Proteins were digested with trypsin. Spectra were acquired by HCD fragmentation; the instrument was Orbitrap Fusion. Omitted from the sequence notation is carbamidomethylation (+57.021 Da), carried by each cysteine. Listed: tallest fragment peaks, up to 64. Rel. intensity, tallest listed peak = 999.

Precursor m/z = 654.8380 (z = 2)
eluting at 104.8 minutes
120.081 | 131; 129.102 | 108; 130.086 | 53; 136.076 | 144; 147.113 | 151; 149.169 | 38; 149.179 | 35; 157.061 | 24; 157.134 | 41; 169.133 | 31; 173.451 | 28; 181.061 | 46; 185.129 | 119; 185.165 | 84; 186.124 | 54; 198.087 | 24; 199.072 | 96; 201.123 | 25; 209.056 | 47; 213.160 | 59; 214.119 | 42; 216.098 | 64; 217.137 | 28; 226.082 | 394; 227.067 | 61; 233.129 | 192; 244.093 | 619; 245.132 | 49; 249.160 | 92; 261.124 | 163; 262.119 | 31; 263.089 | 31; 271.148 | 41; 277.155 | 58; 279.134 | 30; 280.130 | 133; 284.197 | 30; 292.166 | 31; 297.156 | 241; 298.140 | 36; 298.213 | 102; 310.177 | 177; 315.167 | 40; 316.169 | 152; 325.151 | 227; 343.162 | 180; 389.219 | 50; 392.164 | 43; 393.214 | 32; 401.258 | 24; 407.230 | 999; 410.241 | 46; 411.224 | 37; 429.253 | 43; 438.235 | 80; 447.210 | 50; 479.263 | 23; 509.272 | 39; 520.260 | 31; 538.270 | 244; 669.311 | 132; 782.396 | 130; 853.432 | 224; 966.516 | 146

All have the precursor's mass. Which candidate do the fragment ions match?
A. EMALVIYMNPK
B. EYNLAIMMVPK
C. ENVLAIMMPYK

The answer is C, ENVLAIMMPYK. b and y ions matched: 1 for A, 1 for B and 10 for C.

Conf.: 99%
Assigned peaks: 147.113 y1 | 310.177 y2 | 407.230 y3 | 538.270 y4 | 669.311 y5 | 782.396 y6 | 853.432 y7 | 966.516 y8 | 244.093 b2 | 343.162 b3 | 129.102 y1-H2O | 130.086 y1-NH3 | 292.166 y2-H2O | 389.219 y3-H2O | 520.260 y4-H2O | 226.082 b2-H2O | 227.067 b2-NH3 | 325.151 b3-H2O | 438.235 b4-H2O | 509.272 b5-H2O | 216.098 a2 | 315.167 a3 | 157.134 int LA-CO | 185.129 int LA | 185.165 int VL-CO | 186.124 int NV-CO | 213.160 int VL | 214.119 int NV | 217.137 int IM-CO | 233.129 int PY-CO | 245.132 int IM | 261.124 int PY | 263.089 int MM | 284.197 int VLA | 298.213 int LAI | 316.169 int AIM | 392.164 int MPY | 429.253 int LAIM | 447.210 int AIMM | 136.076 Y immonium